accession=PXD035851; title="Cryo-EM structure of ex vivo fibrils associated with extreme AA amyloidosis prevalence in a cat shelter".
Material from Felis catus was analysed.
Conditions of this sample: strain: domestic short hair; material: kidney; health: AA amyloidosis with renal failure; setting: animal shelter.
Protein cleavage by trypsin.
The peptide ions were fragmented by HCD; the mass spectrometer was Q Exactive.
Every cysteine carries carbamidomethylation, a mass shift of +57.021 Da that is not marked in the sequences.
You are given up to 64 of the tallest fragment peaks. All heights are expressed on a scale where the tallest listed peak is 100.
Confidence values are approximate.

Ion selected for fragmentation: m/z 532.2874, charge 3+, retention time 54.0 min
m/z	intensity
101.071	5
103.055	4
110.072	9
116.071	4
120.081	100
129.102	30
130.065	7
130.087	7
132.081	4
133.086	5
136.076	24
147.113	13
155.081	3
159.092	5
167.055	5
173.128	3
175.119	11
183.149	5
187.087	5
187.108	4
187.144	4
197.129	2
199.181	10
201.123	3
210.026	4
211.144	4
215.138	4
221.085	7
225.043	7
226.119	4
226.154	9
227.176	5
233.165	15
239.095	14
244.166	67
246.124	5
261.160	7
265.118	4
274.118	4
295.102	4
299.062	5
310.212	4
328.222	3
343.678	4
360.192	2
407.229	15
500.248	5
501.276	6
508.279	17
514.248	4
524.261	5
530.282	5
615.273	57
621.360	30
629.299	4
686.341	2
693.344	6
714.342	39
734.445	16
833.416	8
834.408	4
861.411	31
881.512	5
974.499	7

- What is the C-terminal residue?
  Lysine (K)

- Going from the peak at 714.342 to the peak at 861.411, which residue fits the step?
  The spacing comes out at 147.069. That corresponds to phenylalanine (F), residue mass 147.068.

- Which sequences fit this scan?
  1. IRDDDVFIITYPK - 99%

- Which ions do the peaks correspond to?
  120.081 -> immonium F; 129.102 -> y1-H2O; 130.087 -> y1-NH3; 136.076 -> immonium Y; 147.113 -> y1; 187.144 -> int(IT-CO); 197.129 -> int(IT-H2O); 199.181 -> int(II-CO); 215.138 -> int(IT); 226.154 -> y2-H2O; 227.176 -> int(II); 233.165 -> int(FI-CO); 244.166 -> y2; 261.160 -> int(FI); 265.118 -> int(TY); 310.212 -> int(IIT-H2O); 328.222 -> int(IIT); 407.229 -> y3; 500.248 -> b4; 508.279 -> y4; 615.273 -> b5; 621.360 -> y5; 714.342 -> b6; 734.445 -> y6; 833.416 -> a7; 861.411 -> b7; 881.512 -> y7; 974.499 -> b8

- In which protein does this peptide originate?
  Sulfotransferase (LOC101091113, A0ABI7XJ22), residues 51 to 63.